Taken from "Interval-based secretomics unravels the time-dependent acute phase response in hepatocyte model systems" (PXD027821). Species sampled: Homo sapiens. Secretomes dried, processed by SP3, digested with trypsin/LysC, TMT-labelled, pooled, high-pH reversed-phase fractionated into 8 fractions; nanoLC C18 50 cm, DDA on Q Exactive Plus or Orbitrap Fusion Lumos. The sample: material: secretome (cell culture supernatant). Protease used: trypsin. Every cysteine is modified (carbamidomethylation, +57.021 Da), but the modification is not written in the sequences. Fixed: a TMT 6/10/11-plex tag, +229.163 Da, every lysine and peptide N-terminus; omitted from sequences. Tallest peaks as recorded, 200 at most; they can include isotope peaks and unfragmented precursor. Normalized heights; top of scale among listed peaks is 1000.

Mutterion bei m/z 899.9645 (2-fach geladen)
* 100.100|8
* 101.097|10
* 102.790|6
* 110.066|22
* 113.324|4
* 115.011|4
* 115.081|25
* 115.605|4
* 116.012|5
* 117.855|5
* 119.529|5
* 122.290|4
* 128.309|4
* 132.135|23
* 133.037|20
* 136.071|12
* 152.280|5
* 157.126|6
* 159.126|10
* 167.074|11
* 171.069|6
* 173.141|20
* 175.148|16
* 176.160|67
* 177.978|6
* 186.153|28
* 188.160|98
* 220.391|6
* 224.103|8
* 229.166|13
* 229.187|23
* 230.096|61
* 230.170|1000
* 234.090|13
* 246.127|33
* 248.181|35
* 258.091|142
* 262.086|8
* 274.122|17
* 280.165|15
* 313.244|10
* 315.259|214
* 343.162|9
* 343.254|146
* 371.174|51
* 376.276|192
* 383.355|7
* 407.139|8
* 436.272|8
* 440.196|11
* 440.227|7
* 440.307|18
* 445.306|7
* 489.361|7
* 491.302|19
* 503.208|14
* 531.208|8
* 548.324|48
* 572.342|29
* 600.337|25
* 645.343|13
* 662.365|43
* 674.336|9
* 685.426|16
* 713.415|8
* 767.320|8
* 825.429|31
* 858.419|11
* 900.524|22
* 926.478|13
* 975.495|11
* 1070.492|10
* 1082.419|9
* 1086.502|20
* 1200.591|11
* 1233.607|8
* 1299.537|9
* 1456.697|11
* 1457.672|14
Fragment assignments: 376.276 (y1 +K), 491.302 (y2 +D), 548.324 (y3 +G), 662.365 (y4 +N), 825.429 (y5 +Y), 926.478 (y6 +T), 1086.502 (y7 +C), 343.254 (b1 +L), 440.307 (b2 +P), 600.337 (b3 +C), 713.415 (b4 +I), 645.343 (y4-NH3), 315.259 (a1), 572.342 (a3), 685.426 (a4), 371.174 (internal PCI), 531.208 (internal PCIC), 230.170 (tag ion)
Interpretation: LPCICTYNGDK
Assignment confidence: 99%
Mods: only the fixed ones | Backbone bonds with an ion: 10 of 10 | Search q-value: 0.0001 | Protein: Striatin-3 (STRN3, Q13033) | Residues whose order the peaks leave open: none